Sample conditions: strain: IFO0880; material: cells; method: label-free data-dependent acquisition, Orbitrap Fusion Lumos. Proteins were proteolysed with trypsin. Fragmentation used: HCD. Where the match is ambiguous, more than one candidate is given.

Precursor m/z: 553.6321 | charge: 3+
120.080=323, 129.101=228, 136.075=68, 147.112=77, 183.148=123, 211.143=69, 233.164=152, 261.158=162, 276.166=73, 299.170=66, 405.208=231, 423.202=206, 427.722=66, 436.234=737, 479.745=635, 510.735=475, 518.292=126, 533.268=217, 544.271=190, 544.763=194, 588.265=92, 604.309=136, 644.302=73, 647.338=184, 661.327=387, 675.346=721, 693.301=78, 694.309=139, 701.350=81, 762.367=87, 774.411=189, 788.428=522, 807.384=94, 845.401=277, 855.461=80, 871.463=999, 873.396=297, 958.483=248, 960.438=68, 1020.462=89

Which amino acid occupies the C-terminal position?
R (arginine).

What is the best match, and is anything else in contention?
1) KFGAEAAIPLQQETR, probability 99%

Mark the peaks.
871.463,y7
436.234,y7++
675.346,b7
788.428,b8
661.327,y5
120.080,immonium F
405.208,y3
533.268,b5
774.411,y6
604.309,b6
183.148,internal IP-CO
644.302,y5-NH3
211.143,internal IP
427.722,y7-NH3++

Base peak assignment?
m/z 871.463 is labelled y7, which refers to the last 7 residues (PLQQETR), charge 1+.

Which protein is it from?
Clu domain-containing protein (FGENESH: predicted gene_2.689, A0A0K3C7H3, Rhodotorula toruloides), residues 1353 to 1367; number of other genes with the same peptide: 1.

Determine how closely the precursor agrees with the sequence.
Calculation gives m/z 553.6335, hence an error of -2.6 ppm.

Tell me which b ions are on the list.
b5, b6, b7 and b8.